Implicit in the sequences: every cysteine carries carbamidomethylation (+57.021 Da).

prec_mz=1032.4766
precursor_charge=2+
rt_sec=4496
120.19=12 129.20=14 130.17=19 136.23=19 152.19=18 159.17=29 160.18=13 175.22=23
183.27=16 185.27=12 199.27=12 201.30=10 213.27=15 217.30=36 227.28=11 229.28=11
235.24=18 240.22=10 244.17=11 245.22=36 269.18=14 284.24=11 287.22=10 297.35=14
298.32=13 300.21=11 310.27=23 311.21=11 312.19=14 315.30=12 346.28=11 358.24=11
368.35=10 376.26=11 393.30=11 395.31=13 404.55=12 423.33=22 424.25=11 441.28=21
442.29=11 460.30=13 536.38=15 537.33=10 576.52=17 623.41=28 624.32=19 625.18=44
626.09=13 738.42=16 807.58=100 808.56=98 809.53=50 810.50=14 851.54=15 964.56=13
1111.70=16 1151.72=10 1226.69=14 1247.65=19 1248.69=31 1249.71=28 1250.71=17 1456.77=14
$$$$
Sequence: MTPFMTEDFLLDTEFAR
Estimated probability: 90%
Modifications: none; Elemental formula: C93H138N20O29S2; Theoretical neutral mass: 2062.9380 Da; Share of listed intensity explained: 16%; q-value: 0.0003; Protein: Uronate isomerase (uxaC, Q8XAI7); Residues: 1-17; Residues whose order the peaks leave open: M1-M5, T6-E7, T13-E14, F15-A16
Peak annotations:
175.22 y1 +R
393.30 y3 +FA
623.41 y5 +TE
738.42 y6 +D
851.54 y7 +L
964.56 y8 +L
1111.70 y9 +F
1226.69 y10 +D
1456.77 y12 +TE
229.28 y2-17
376.26 y3-17
312.19 b3-18
120.19 immonium F

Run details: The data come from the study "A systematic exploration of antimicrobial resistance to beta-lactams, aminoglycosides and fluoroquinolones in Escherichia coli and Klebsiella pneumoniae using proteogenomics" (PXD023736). Sample source (organism): Escherichia coli. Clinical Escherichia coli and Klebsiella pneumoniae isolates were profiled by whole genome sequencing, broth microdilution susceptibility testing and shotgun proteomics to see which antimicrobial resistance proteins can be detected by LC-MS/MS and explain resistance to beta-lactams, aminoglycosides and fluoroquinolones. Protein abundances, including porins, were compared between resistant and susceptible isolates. Peptides were produced with trypsin as the protease. The spectra come from Orbitrap Fusion Lumos, and fragmentation was by HCD. Expect fragment mass errors of up to 0.5 m/z.